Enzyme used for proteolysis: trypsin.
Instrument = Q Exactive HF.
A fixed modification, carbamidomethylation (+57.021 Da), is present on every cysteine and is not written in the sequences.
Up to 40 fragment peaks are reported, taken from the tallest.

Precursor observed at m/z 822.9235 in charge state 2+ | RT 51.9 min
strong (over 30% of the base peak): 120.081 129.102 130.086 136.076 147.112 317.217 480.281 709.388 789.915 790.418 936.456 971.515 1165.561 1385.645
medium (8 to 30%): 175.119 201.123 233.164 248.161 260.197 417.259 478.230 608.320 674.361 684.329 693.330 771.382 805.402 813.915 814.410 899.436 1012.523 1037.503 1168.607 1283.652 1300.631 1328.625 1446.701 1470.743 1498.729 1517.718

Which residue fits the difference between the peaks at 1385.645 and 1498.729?
The difference is 113.084, which corresponds to leucine or isoleucine (L/I), residue mass 113.084.

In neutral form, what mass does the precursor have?
1643.832 Da, the result of (m/z minus 1.00728) times 2.

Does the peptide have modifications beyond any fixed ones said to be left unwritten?
No, there is none to report.

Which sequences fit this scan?
FLRQEFDTQYGLK (99%)

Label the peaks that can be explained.
- y1-H2O+, 129.102
- y1+, 147.112
- b7+, 936.456
- y3+, 317.217
- Y immonium, 136.076
- b11+, 1385.645
- b9+, 1165.561
- y1-NH3+, 130.086
- y4+, 480.281
- y6+, 709.388
- F immonium, 120.081
- b12+, 1498.729
- prec-NH3++, 814.410
- y2+, 260.197
- b10+, 1328.625
- a12+, 1470.743
- prec-H2O++, 813.915
- a10+, 1300.631
- b8+, 1037.503
- a2+, 233.164
- b5+, 674.361
- b11++, 693.330
- b3+, 417.259